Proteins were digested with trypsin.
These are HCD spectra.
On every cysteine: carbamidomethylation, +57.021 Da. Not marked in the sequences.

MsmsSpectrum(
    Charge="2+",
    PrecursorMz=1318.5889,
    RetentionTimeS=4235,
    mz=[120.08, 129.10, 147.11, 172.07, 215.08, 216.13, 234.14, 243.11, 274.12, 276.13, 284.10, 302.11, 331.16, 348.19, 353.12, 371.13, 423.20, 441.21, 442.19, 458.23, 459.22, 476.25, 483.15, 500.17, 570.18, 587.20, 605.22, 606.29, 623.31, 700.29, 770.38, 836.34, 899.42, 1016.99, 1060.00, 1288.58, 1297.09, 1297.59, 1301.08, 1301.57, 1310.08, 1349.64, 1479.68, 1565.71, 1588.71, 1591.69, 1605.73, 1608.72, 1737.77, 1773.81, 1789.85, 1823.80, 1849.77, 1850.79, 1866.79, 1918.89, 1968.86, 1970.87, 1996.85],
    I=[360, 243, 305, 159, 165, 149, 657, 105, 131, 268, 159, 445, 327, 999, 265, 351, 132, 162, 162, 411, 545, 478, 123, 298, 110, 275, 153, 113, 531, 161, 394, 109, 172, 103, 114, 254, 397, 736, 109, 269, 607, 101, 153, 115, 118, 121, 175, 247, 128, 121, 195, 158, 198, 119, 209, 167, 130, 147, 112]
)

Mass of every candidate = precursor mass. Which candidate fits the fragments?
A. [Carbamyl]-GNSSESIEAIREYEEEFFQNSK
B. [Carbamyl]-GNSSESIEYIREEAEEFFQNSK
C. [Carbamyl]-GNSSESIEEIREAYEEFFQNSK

Candidate A: [Carbamyl]-GNSSESIEAIREYEEEFFQNSK. b and y ions matched to peaks: 18 for A, 16 for B and 16 for C.

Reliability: 99%
Ions assigned:
| m/z | ion |
|---|---|
| 120.08 | F immonium |
| 129.10 | y1-H2O |
| 147.11 | y1 |
| 215.08 | b2 |
| 216.13 | y2-H2O |
| 234.14 | y2 |
| 243.11 | internal-QN |
| 274.12 | a3 |
| 276.13 | internal-FQ |
| 284.10 | b3-H2O |
| 302.11 | b3 |
| 331.16 | y3-NH3 |
| 348.19 | y3 |
| 371.13 | b4-H2O |
| 423.20 | internal-FFQ |
| 458.23 | y4-H2O |
| 459.22 | y4-NH3 |
| 476.25 | y4 |
| 500.17 | b5-H2O |
| 587.20 | b6-H2O |
| 605.22 | b6 |
| 606.29 | y5-NH3 |
| 623.31 | y5 |
| 700.29 | b7-H2O |
| 770.38 | y6 |
| 899.42 | y7 |
| 1060.00 | y17++ |
| 1310.08 | prec-NH3++ |
| 1479.68 | b13 |
| 1588.71 | y12-NH3 |
| 1591.69 | b14-NH3 |
| 1605.73 | y12 |
| 1608.72 | b14 |
| 1737.77 | b15 |
| 1789.85 | y14 |
| 1849.77 | b16-NH3 |
| 1866.79 | b16 |
| 1918.89 | y15 |
| 1996.85 | b17-NH3 |